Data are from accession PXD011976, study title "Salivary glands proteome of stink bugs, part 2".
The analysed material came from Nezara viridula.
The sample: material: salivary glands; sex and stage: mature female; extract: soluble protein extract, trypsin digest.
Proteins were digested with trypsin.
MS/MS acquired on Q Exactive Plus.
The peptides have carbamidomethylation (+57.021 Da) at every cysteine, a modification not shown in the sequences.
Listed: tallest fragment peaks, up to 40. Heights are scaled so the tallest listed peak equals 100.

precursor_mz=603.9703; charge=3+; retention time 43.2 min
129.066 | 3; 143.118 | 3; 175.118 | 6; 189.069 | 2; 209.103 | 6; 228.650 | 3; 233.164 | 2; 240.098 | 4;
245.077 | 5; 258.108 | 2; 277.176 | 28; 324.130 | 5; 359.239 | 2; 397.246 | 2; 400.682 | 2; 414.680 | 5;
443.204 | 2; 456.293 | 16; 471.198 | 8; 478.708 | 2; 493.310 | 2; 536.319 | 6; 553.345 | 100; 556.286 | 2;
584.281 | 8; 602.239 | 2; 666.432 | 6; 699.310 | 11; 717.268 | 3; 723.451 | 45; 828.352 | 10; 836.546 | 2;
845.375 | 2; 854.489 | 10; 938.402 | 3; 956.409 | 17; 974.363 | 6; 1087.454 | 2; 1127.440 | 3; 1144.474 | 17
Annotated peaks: 175.118 -> y1 +R; 359.239 -> y3 +LA; 456.293 -> y4 +P; 228.650 -> y4++; 553.345 -> y5 +P; 277.176 -> y5++; 666.432 -> y6 +L; 723.451 -> y7 +G; 854.489 -> y8 +M; 209.103 -> b2 +AH; 324.130 -> b3 +D; 471.198 -> b4 +F; 584.281 -> b5 +L; 699.310 -> b6 +D; 828.352 -> b7 +E; 414.680 -> b7++; 956.409 -> b8 +Q; 478.708 -> b8++; 1087.454 -> b9 +M; 1144.474 -> b10 +G; 536.319 -> y5-NH3; 938.402 -> b8-H2O; 1127.440 -> b10-NH3; 443.204 -> a4; 556.286 -> a5; 189.069 -> internal MG; 240.098 -> internal EQ-H2O; 245.077 -> internal DE; 258.108 -> internal EQ
Peptide call: AHDFLDEQMGLPPLAR
Confidence: 99%
Other possibilities: -
Molecular formula: C80H124N22O24S; Monoisotopic mass: 1808.8880 Da; Precursor error: +0.6 ppm; Bonds covered: 13 of 15; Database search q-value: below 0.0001; Precursor neutral mass: 1808.889 Da; Order not shown by the fragments: A1-H2, L14-A15